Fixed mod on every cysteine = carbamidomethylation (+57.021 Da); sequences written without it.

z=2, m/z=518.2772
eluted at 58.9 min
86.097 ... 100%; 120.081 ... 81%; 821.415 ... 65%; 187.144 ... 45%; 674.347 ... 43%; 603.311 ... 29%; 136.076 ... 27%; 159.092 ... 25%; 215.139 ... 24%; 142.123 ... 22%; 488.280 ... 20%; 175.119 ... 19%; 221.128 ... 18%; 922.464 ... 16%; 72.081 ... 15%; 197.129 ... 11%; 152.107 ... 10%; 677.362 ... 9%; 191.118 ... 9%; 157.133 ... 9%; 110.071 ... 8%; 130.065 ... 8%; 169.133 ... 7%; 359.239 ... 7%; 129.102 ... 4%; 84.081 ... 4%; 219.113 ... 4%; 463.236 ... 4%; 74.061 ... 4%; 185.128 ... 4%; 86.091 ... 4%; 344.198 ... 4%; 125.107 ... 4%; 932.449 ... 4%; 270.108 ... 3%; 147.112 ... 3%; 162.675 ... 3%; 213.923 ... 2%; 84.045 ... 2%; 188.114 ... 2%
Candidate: LTFADELAR, probability 99%
Formula: C46H74N12O15; Calculated mass: 1034.5397 Da; Matched intensity: 73%; Bonds covered: 7 of 8; Residues the ladder does not order: L7-A8
Matched peaks:
  74.061 imm. T
  84.045 imm. E-H2O
  86.097 imm. L/I
  120.081 imm. F
  157.133 internal LA-CO
  175.119 y1
  185.128 internal LA
  187.144 a2
  191.118 internal FA-CO
  197.129 b2-H2O
  215.139 b2
  219.113 internal FA
  344.198 b3-H2O
  359.239 y3
  488.280 y4
  603.311 y5
  674.347 y6
  821.415 y7
  922.464 y8

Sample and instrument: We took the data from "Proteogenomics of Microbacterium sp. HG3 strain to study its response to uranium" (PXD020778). Organism(s): Microbacterium sp. Digestion of the proteins employed trypsin. The measurements were made on Q Exactive HF.